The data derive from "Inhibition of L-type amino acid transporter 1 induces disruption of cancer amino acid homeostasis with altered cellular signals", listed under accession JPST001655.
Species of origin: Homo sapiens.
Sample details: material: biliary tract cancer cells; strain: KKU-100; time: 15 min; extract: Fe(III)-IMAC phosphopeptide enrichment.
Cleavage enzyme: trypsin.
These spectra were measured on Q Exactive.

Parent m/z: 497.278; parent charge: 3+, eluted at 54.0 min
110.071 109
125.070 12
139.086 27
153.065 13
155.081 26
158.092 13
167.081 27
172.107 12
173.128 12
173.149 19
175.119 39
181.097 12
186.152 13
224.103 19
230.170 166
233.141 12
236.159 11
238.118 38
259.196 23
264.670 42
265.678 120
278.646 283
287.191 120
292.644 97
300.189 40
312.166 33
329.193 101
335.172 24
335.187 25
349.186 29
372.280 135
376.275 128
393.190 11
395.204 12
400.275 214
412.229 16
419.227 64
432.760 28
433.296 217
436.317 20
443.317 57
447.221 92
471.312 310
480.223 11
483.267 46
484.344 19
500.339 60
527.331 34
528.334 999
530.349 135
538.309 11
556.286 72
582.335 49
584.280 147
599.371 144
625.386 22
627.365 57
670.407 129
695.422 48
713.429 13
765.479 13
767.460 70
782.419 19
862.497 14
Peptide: (tmt)-GLAGPPAS(ph)PGK(tmt)
Confidence: confident
Alternative assignments: none
Chemical formula: C58[13C]8H111N14[15N]2O20P
Share of listed intensity explained: 64%
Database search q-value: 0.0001
From protein: NHS-like protein 3 (NHSL3, Q9P206)
Residues: 538-548
Precursor neutral mass: 1488.812 Da
Stretches of unproven order: P6-S8
Assigned peaks:
110.071 109 ?
125.070 12 ?
139.086 27 ?
153.065 13 ?
155.081 26 GP internal
158.092 13 ?
167.081 27 ?
172.107 12 ?
173.128 12 ?
173.149 19 ?
175.119 39 ?
181.097 12 ?
186.152 13 ?
224.103 19 ?
230.170 166 whole tag
233.141 12 ?
236.159 11 ?
238.118 38 ?
259.196 23 a1+
264.670 42 ?
265.678 120 y3++
278.646 283 ?
287.191 120 b1+
292.644 97 ?
300.189 40 y4-H3PO4++
312.166 33 ?
329.193 101 ?
335.172 24 ?
335.187 25 ?
349.186 29 ?
372.280 135 a2+
376.275 128 y1+
393.190 11 ?
395.204 12 ?
400.275 214 b2+
412.229 16 ?
419.227 64 ?
432.760 28 y7-H3PO4++
433.296 217 y2+
436.317 20 ?
443.317 57 a3+
447.221 92 ?
471.312 310 b3+
480.223 11 ?
483.267 46 ?
484.344 19 ?
500.339 60 a4+
527.331 34 ?
528.334 999 b4+
530.349 135 y3+
538.309 11 ?
556.286 72 ?
582.335 49 ?
584.280 147 ?
599.371 144 y4-H3PO4+
625.386 22 b5+
627.365 57 ?
670.407 129 y5-H3PO4+
695.422 48 ?
713.429 13 ?
765.479 13 ?
767.460 70 y6-H3PO4+
782.419 19 ?
862.497 14 b8-H3PO4+